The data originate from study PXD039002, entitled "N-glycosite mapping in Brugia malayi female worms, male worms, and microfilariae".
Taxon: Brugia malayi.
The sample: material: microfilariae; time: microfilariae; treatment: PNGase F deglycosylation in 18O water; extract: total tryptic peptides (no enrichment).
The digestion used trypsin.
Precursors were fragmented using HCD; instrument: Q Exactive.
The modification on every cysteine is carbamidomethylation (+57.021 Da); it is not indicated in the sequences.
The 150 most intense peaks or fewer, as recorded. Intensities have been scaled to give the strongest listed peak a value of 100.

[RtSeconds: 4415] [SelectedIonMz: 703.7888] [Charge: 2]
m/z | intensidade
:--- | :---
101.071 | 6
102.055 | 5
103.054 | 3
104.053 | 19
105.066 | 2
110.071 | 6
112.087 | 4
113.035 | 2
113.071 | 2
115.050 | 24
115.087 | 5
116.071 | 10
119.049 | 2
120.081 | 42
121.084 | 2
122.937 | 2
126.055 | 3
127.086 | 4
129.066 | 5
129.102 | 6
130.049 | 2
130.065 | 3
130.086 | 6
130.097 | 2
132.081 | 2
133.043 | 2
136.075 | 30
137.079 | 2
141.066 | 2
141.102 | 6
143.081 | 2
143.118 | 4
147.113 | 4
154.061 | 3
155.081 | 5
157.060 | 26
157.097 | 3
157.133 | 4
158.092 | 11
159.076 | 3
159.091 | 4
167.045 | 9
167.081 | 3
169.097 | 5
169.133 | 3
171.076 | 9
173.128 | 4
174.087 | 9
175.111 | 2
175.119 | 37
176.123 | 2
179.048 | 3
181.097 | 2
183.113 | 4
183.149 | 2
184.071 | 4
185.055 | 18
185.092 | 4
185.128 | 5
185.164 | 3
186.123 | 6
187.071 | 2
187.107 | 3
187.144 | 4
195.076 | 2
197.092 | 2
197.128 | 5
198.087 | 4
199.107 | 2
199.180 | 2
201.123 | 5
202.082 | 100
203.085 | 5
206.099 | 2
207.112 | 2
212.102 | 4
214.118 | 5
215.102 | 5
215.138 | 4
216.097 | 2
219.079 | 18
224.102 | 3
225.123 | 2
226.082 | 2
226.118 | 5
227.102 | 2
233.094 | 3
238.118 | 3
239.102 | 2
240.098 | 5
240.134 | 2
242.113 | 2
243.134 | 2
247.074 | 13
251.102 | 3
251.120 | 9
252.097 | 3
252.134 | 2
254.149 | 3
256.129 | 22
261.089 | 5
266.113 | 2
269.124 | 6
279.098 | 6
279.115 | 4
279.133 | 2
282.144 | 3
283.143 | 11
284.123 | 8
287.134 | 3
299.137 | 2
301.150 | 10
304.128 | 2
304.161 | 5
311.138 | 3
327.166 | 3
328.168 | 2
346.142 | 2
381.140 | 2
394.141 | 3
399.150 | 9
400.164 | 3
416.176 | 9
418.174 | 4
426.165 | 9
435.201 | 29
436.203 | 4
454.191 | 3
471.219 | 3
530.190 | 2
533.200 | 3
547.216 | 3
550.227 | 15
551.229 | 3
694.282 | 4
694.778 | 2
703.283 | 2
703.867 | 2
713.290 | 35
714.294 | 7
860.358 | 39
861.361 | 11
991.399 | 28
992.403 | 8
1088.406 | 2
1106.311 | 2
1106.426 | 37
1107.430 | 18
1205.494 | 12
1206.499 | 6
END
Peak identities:
102.055 Imm-E
104.053 Imm-M
112.087 Imm-R-17
120.081 Imm-F
121.084 Imm-F iso1
136.075 Imm-Y
137.079 Imm-Y iso1
158.092 y1-17
174.087 a2
175.119 y1
176.123 y1 iso1
184.071 b2-18
185.055 b2-17
186.123 internal NV-28
187.107 internal VD-28
202.082 b2
203.085 b2 iso1
214.118 internal NV
215.102 internal VD
219.079 internal DM-28
233.094 internal ME-28
247.074 internal DM
251.102 internal YD-28
251.120 internal MF-28
261.089 internal ME
279.098 internal YD
279.115 internal MF
283.143 b3-18
284.123 b3-17
287.134 y2-17
301.150 b3
304.161 y2
311.138 internal FY
346.142 internal VDM
394.141 internal DMF
399.150 b4-17
416.176 b4
418.174 y3-17
426.165 internal FYD
435.201 y3
436.203 y3 iso1
530.190 b5-17
533.200 y4-17
547.216 b5
550.227 y4
551.229 y4 iso1
694.282 b6
713.290 y5
714.294 y5 iso1
860.358 y6
861.361 y6 iso1
991.399 y7
992.403 y7 iso1
1088.406 y8-18
1106.426 y8
1107.430 y8 iso1
1205.494 y9
1206.499 y9 iso1
First choice: SNVDMFYDMER
Reliability: 0.99
PTMs: none
Formula: C59H87N15O21S2
Calculated monoisotopic mass: 1405.5642 Da
Precursor error: -0.8 ppm
Bonds covered: 9 of 10
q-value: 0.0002
Source protein: Bm5950, isoform a (Bm5950, A0A0J9XPZ5)
Protein positions: 903-913